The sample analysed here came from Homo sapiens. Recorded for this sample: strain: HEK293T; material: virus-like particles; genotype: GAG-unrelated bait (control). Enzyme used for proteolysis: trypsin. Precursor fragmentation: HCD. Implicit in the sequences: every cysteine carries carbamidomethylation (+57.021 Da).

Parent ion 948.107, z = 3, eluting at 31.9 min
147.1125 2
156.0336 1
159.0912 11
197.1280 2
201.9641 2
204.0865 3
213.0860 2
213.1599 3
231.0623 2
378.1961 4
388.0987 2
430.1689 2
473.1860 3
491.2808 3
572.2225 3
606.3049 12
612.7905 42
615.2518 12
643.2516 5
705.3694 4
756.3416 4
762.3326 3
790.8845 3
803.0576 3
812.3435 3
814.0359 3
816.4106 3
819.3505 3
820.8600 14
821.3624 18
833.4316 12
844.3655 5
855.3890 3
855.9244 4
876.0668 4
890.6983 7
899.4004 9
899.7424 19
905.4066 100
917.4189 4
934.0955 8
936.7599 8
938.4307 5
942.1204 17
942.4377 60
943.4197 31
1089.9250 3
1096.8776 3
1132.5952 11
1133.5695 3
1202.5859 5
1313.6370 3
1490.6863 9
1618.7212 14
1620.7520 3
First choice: QGNFNAWVAGSYGN(deam)DQWLQVDLGSSK [45%]; alternatively QGNFNAWVAGSYGNDQ(deam)WLQVDLGSSK [30%]; alternatively anything else [25%]
Precursor neutral mass: 2841.299 Da
Ion assignments under the best match:
147.1125,y1 +K
378.1961,y4 +GSS
491.2808,y5 +L
606.3049,y6 +D
705.3694,y7 +V
833.4316,y8 +Q
1132.5952,y10 +WL
1490.6863,y13 +N(deam)DQ
899.4004,y16++ +SYG
917.4189,b8
816.4106,y8-NH3
430.1689,b4-NH3
615.2518,b6-NH3
942.4377,precursor-NH3+++
159.0912,imm W